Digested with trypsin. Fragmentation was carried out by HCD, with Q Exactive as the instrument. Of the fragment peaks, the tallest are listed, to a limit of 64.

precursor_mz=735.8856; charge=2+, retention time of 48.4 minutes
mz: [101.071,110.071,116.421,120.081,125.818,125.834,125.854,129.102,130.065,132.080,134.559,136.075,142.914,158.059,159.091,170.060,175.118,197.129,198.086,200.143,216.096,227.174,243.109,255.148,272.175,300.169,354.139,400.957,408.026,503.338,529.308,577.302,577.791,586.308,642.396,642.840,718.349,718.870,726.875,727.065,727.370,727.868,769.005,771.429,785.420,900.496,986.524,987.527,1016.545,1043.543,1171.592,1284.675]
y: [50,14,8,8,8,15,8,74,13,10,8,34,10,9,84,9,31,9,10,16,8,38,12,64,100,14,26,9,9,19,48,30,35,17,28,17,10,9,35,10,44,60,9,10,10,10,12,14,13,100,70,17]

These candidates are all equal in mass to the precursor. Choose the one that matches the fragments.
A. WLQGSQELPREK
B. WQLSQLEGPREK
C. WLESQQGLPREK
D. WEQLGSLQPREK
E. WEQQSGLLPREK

Answer: A

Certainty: 0.99
Fragment matches:
* 272.175 = a2
* 1043.543 = y9
* 159.091 = imm(W)
* 129.102 = y1-H2O
* 1171.592 = y10
* 727.868 = prec-NH3++ isotope
* 101.071 = imm(Q)
* 529.308 = y4
* 727.370 = prec-NH3++
* 577.791 = y10-NH3++
* 726.875 = prec-H2O++
* 577.302 = y10-H2O++
* 642.396 = y5
* 642.840 = y11++
* 1284.675 = y11
* 586.308 = y10++
* 300.169 = b2
* 987.527 = y8 isotope
* 986.524 = y8
* 771.429 = y6
* 198.086 = int SQ-H2O
* 216.096 = int SQ